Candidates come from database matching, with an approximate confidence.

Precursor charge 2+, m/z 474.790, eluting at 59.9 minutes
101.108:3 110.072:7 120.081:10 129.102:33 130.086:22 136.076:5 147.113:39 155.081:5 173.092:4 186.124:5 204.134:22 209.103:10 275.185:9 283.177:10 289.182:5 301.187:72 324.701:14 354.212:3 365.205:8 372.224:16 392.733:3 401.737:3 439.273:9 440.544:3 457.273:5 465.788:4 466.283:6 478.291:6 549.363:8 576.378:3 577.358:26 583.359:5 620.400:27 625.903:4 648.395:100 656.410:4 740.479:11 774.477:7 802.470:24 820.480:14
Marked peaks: y(1) +K = 147.113, y(2) +G = 204.134, y(3) +P = 301.187, y(4) +A = 372.224, y(7) +RIV = 740.479, y(8)++ +H = 439.273, b(2) +AH = 209.103, b(3) +R = 365.205, b(4) +I = 478.291, b(5) +V = 577.358, b(5)++ = 289.182, b(6) +A = 648.395, b(6)++ = 324.701, b(8) +PG = 802.470, b(8)++ = 401.737, y(1)-H2O = 129.102, y(1)-NH3 = 130.086, y(2)-H2O = 186.124, y(3)-H2O = 283.177, y(4)-H2O = 354.212, b(8)-H2O++ = 392.733, a(5) = 549.363, a(6) = 620.400, a(8) = 774.477, precursor-H2O++ = 465.788, internal-PG = 155.081, K immonium = 101.108, H immonium = 110.072
Sequences that fit:
1. AHRIVAPGK: 0.99
Modifications: none
Elemental formula: C42H73N15O10
Monoisotopic mass: 947.5665 Da
Intensity explained: 87%
Cleavages seen: 8 of 8
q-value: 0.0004
Precursor neutral mass: 947.565 Da

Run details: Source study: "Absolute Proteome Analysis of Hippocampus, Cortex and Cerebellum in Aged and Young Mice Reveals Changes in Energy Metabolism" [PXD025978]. The sample analysed here came from Mus musculus. Sample details: strain: C57BL/10J; extract: SDS lysate, MED FASP LysC and trypsin digest. The protein sample was treated with trypsin for digestion. Fragmentation: HCD; instrument: Q Exactive HF.